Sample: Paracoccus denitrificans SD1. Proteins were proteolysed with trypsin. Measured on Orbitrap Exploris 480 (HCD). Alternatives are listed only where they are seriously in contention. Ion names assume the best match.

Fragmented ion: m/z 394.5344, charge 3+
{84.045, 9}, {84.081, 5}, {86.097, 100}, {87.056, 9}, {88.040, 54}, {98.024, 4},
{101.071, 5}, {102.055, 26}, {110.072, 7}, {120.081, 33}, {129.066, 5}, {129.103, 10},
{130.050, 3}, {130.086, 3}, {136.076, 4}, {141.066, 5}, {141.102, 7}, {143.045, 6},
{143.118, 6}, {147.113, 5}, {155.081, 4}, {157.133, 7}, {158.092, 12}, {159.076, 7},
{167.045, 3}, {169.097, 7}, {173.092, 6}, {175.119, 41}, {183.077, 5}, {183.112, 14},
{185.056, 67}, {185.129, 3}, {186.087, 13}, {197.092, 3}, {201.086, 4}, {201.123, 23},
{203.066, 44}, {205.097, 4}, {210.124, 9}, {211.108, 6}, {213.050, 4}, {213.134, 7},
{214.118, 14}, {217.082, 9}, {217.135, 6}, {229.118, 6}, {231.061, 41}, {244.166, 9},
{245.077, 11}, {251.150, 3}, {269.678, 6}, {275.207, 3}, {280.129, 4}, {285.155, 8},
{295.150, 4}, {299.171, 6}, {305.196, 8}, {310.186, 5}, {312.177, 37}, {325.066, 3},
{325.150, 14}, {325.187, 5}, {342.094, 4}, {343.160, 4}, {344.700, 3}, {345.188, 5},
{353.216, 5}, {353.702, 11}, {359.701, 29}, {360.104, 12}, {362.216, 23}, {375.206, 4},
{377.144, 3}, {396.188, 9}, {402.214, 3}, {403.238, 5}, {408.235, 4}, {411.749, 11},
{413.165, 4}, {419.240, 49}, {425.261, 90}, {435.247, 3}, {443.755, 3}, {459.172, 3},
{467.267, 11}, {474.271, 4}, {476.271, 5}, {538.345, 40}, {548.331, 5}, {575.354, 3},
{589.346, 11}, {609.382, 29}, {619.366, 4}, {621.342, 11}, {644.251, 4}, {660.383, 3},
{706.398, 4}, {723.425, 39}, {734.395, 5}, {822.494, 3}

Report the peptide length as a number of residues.
The peptide has 10 residues.

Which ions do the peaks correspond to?
175.119 = y1 +R; 312.177 = y2 +H; 425.261 = y3 +L; 213.134 = y3++; 538.345 = y4 +I; 269.678 = y4++; 609.382 = y5 +A; 305.196 = y5++; 723.425 = y6 +N; 362.216 = y6++; 822.494 = y7 +V; 411.749 = y7++; 476.271 = y8++ +E; 231.061 = b2 +DD; 360.104 = b3 +E; 459.172 = b4 +V; 644.251 = b6 +NA; 158.092 = y1-NH3; 295.150 = y2-NH3; 408.235 = y3-NH3; 706.398 = y6-NH3; 353.702 = y6-NH3++; 403.238 = y7-NH3++; 467.267 = y8-H2O++; 213.050 = b2-H2O; 342.094 = b3-H2O; 88.040 = a1; 203.066 = a2; 157.133 = AI-CO internal; 185.129 = AI internal; 186.087 = NA internal; 201.123 = EV-CO internal; 211.108 = EV-H2O internal; 214.118 = VN internal; 217.082 = DE-CO internal; 229.118 = EV internal; 245.077 = DE internal; 251.150 = LH internal; 285.155 = VNA internal; 299.171 = NAI internal; 325.150 = EVN-H2O internal; 343.160 = EVN internal; 84.045 = Imm-E-H2O; 86.097 = Imm-L/I; 87.056 = Imm-N; 102.055 = Imm-E; 110.072 = Imm-H

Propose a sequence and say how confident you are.
DDEVNAILHR, very high, 99%

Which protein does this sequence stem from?
Transcription termination/antitermination protein NusG (nusG, A1B010), residues 100 to 109.

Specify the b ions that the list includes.
b2, b3, b4 and b6.

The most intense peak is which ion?
m/z 86.097 corresponds to Imm-L/I, i.e. the immonium ion of leucine or isoleucine.

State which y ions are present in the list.
y1, y2, y3, y4, y5, y6, y7 and y8.